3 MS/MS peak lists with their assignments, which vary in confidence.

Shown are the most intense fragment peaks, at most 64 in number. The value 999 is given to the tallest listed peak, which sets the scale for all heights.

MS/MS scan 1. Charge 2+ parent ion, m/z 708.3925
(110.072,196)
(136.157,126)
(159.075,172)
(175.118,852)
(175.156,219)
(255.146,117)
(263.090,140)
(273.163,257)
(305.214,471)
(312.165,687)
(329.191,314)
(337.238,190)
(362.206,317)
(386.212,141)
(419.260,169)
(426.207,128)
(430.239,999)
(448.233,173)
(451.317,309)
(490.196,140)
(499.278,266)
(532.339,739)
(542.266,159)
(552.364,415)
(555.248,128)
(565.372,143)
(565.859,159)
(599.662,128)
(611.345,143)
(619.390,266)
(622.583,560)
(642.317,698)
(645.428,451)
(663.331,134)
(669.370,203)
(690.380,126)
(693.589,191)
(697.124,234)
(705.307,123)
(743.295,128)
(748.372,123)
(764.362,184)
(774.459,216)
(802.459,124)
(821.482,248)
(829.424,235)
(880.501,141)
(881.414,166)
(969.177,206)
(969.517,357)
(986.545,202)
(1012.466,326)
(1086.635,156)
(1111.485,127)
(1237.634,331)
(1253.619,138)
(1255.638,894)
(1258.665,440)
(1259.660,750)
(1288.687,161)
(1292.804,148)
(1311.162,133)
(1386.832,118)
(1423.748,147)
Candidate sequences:
#1 (+304.21)-GGLIEPDTPGR, very strong
Monoisotopic mass: 1414.7741 Da
Intensity explained: 33%
Protein's organism: Homo sapiens
Specificity: one end was not made by the enzyme
Explained peaks:
430.239,y4
175.118,y1
532.339,b3
642.317,y6
312.165,y3-NH3
305.214,cleaved tag
645.428,b4
329.191,y3
774.459,b5
986.545,b7
419.260,b2

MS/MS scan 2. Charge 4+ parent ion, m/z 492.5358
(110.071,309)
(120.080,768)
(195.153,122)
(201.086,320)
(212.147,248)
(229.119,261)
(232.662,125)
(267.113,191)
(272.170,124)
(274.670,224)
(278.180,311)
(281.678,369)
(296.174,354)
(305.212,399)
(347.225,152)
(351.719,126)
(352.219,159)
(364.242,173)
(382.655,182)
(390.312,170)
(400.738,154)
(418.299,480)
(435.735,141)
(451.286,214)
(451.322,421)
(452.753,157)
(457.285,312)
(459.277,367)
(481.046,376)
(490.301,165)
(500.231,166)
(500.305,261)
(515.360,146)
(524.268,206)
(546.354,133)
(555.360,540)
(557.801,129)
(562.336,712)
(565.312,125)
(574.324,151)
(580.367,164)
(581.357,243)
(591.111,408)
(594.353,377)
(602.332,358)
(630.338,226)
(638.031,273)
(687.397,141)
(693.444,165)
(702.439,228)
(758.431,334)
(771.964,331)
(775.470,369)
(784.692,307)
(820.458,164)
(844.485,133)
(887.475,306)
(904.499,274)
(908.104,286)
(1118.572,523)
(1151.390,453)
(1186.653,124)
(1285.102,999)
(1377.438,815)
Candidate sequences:
#1 (+304.21)-ER(+0.98)LAEVEAALEK(+304.21), weak
Explained peaks:
451.322,y1
305.212,cleaved tag
281.678,y2-H2O++
775.470,b4
602.332,b8++
296.174,b2++
758.431,b4-NH3
887.475,b5-NH3
904.499,b5
693.444,y3
580.367,y2
452.753,b5++
347.225,y3++
574.324,b2-NH3
687.397,b3-NH3
557.801,b7-H2O++

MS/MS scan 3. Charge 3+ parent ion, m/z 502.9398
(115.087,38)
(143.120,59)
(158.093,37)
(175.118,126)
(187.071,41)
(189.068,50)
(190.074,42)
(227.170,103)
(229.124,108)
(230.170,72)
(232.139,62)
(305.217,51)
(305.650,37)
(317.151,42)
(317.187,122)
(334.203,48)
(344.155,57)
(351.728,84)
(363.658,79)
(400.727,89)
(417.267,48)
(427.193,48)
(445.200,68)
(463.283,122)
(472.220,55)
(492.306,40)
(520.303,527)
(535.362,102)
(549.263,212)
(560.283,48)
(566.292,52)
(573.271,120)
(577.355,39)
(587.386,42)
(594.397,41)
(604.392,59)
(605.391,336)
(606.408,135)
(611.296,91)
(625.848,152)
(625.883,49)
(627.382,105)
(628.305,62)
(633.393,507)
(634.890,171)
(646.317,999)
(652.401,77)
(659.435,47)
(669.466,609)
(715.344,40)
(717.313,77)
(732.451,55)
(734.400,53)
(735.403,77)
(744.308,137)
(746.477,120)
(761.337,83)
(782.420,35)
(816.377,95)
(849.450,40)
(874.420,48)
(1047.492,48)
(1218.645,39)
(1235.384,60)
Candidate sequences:
#1 (+304.21)-TGGIIDPSTGER, very strong
Monoisotopic mass: 1505.8010 Da
Intensity explained: 49%
Protein's organism: Homo sapiens
Specificity: one end was not made by the enzyme
Explained peaks:
646.317,y6
520.303,b3
633.393,b4
605.391,a4
549.263,y5
744.308,y7-NH3
175.118,y1
463.283,b2
746.477,b5
761.337,y7
445.200,y4-NH3
628.305,y6-H2O
344.155,y3-NH3
305.217,cleaved tag
874.420,y8
187.071,int(GE)
492.306,a3
158.093,y1-NH3

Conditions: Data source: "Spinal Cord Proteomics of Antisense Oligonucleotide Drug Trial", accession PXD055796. Species of origin: Homo sapiens. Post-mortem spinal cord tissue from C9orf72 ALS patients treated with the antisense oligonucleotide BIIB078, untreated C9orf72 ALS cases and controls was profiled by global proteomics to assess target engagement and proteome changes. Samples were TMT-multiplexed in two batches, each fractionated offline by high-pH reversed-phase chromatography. The sample was digested using trypsin. The fragmentation method was HCD, and the measurements were made on Orbitrap Astral.